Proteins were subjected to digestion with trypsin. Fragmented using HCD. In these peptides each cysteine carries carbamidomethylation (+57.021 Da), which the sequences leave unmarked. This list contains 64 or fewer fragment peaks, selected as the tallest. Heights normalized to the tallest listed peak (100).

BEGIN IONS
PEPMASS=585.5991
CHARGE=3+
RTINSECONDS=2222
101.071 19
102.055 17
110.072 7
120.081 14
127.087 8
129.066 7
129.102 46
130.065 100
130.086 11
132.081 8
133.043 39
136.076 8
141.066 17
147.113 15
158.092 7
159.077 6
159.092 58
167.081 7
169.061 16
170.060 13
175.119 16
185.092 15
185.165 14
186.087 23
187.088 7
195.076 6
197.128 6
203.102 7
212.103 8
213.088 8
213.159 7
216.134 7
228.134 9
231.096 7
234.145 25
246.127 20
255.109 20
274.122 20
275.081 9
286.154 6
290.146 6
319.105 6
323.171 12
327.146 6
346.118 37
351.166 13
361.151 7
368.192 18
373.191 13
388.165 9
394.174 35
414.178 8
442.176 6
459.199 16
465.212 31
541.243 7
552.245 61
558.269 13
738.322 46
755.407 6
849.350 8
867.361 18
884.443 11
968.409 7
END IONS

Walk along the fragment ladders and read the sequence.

A neutral mass of 1753.775 Da follows from the precursor at m/z 585.5991 with charge 3+.

The y series goes from the C-terminus, and its starting value is water plus a proton (19.018):
y1 147.113: +128.095 = K
y2 234.145: +87.032 = S
y3 394.174: +160.029 = C(+57.02)
y4 465.212: +71.038 = A
y5 552.245: +87.033 = S
y6 738.322: +186.077 = W
y7 867.361: +129.039 = E
y8 968.409: +101.048 = T
From the final y ion to the full peptide (MH+): 786.37 = a gap, left open

b series (read from the N-terminus; start 1.007, a proton):
b2 186.087: +185.080 = possibly A + N, or G + Q
b3 346.118: +160.031 = C(+57.02)
b4 459.199: +113.081 = L/I
b5 558.269: +99.070 = V

From b 558.269, y 968.409 and the neutral mass: 229.11 = possibly Q + T

These singly charged ions give only part of the sequence: {185.080}CLV{229.11}TEWSACSK. Read L as L or I.

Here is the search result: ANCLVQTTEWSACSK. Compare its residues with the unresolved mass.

Gap 185.080 -> AN (185.080)
Gap 229.11 -> QT (229.106)
Its calculated mass is 1753.776 Da, and the precursor gives 1753.775.

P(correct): 99%
Peak identities: 101.071 -> immonium Q, 102.055 -> immonium E, 129.102 -> y1-H2O, 130.086 -> y1-NH3, 133.043 -> immonium C(cam), 141.066 -> SA-H2O internal, 147.113 -> y1, 158.092 -> a2, 159.077 -> SA internal, 159.092 -> immonium W, 169.061 -> b2-NH3, 185.092 -> TT-H2O internal, 185.165 -> LV-CO internal, 186.087 -> b2, 203.102 -> TT internal, 213.088 -> TE-H2O internal, 213.159 -> LV internal, 216.134 -> y2-H2O, 228.134 -> VQ internal, 231.096 -> TE internal, 234.145 -> y2, 246.127 -> CL-CO internal, 274.122 -> CL internal, 275.081 -> NC internal, 319.105 -> SAC internal, 346.118 -> b3, 361.151 -> y6-NH3++, 373.191 -> CLV internal, 388.165 -> NCL internal, 394.174 -> y3, 442.176 -> b4-NH3, 459.199 -> b4, 465.212 -> y4, 541.243 -> b5-NH3, 552.245 -> y5, 558.269 -> b5, 738.322 -> y6, 849.350 -> y7-H2O, 867.361 -> y7, 968.409 -> y8